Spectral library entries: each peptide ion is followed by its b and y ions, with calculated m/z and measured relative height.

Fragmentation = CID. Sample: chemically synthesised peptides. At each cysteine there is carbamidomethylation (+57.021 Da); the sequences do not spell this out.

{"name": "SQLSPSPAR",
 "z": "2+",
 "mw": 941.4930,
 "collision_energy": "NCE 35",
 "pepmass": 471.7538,
 "mz_values": [175.119, 216.098, 246.156, 264.150, 329.182, 343.209, 364.208, 416.214, 428.238, 430.241, 513.267, 527.294, 600.299, 614.326, 697.352, 727.410, 768.389],
 "intensity_values": [3, 56, 2, 1, 37, 5, 2, 49, 4, 4, 2, 100, 4, 82, 2, 89, 2],
 "annotation": ["y1", "b2", "y2", "y5 2+", "b3", "y3", "y7 2+", "b4", "y8 2+", "y4", "b5", "y5", "b6", "y6", "b7", "y7", "b8"]}

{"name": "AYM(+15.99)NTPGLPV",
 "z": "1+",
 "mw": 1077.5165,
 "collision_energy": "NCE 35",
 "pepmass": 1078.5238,
 "mz_values": [482.297, 583.345, 597.234, 751.308, 844.423, 864.392, 961.445],
 "intensity_values": [22, 2, 6, 1, 1, 100, 3],
 "annotation": ["y5", "y6", "b5", "b7", "y8", "b8", "b9"]}

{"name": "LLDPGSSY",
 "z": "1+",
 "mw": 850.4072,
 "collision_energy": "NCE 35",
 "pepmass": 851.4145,
 "mz_values": [496.277, 510.219, 583.309, 625.246, 670.341],
 "intensity_values": [3, 100, 14, 32, 31],
 "annotation": ["b5", "y5", "b6", "y6", "b7"]}

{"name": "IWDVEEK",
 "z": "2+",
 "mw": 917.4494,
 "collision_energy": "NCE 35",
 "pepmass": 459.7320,
 "mz_values": [276.155, 300.171, 403.190, 405.198, 415.198, 504.266, 514.266, 619.293, 643.309, 772.351, 805.373],
 "intensity_values": [7, 34, 2, 2, 6, 7, 1, 100, 5, 1, 30],
 "annotation": ["y2", "b2", "y6 2+", "y3", "b3", "y4", "b4", "y5", "b5", "b6", "y6"]}

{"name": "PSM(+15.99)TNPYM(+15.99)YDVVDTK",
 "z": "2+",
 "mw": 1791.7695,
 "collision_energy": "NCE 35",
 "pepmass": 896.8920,
 "mz_values": [332.127, 363.187, 433.175, 462.256, 493.729, 547.218, 561.324, 623.787, 644.271, 676.351, 680.808, 804.850, 807.334, 839.415, 848.366, 954.370, 986.450, 1117.433, 1149.513, 1232.460, 1246.566, 1331.528, 1360.609, 1430.597, 1461.657, 1545.624, 1646.671],
 "intensity_values": [2, 9, 4, 8, 1, 18, 13, 4, 1, 9, 2, 4, 4, 21, 3, 4, 8, 4, 6, 13, 100, 7, 14, 8, 9, 22, 1],
 "annotation": ["b3", "y3", "b4", "y4", "y8 2+", "b5", "y5", "y10 2+", "b6", "y6", "y11 2+", "y13 2+", "b7", "y7", "y14 2+", "b8", "y8", "b9", "y9", "b10", "y10", "b11", "y11", "b12", "y12", "b13", "b14"]}